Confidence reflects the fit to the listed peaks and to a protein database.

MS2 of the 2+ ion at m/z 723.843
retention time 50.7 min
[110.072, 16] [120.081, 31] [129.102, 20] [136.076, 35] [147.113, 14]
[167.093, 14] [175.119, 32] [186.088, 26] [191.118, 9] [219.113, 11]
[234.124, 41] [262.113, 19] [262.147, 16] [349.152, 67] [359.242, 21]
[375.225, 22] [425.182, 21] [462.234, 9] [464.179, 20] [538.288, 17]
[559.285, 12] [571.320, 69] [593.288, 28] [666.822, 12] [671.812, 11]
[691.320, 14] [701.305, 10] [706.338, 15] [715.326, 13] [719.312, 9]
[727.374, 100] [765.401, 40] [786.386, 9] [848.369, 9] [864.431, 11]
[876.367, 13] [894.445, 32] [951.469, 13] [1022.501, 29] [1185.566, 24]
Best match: NFYQEH[Carbamidomethyl]PDLAR - fairly high, 90%
Modified residues: carbamidomethylation on H6; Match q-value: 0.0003; Observed mass: 1445.671 Da
Fragment matches:
* 110.072 = Imm-H
* 120.081 = Imm-F
* 136.076 = Imm-Y
* 175.119 = y_1
* 234.124 = a_2
* 359.242 = y_3
* 425.182 = b_3
* 571.320 = y_5
* 593.288 = y_9++
* 666.822 = y_10++
* 715.326 = precursor-NH3++
* 765.401 = y_6
* 848.369 = a_6
* 876.367 = b_6
* 894.445 = y_7
* 1022.501 = y_8
* 1185.566 = y_9

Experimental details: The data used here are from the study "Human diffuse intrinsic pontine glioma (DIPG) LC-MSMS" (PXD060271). The specimen is from Homo sapiens. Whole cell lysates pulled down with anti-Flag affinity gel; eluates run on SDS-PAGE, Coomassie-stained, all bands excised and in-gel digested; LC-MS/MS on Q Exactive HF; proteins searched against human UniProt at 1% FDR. Conditions of this sample: material: cells; extract: anti-Flag immunoprecipitation. The sample was digested using trypsin. Acquisition: HCD on Q Exactive HF.